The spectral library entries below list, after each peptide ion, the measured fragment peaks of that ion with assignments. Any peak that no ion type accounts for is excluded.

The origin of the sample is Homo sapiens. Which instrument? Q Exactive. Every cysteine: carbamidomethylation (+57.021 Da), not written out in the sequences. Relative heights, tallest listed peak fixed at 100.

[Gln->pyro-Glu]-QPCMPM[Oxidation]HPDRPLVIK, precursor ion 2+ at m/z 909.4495
1. (129.102,13) y1-H2O
2. (133.043,5) imm(C(cam))
3. (147.113,11) y1
4. (245.095,6) int(PM[Oxidation])
5. (260.198,13) y2
6. (359.269,5) y3
7. (369.123,100) b3
8. (500.165,14) b4
9. (569.401,5) y5
10. (579.325,4) int(PDRPL)
11. (597.214,6) b5
12. (659.868,4) y11²⁺
13. (725.501,22) y6
14. (730.312,5) b12²⁺
15. (730.822,5) b12²⁺ iso1
16. (779.856,10) b13²⁺
17. (817.312,14) b7-CH4SO
18. (853.323,6) a7
19. (877.451,30) p-CH4SO²⁺
20. (877.949,41) p-CH4SO²⁺ iso1
21. (881.314,11) b7
22. (937.587,69) y8
23. (1029.391,5) b9-CH4SO
24. (1074.636,12) y9
25. (1075.651,15) y9 iso1
26. (1093.373,6) b9
27. (1157.674,4) y10-CH4SO
28. (1254.737,18) y11-CH4SO
29. (1318.723,11) y11
Match confidence: confident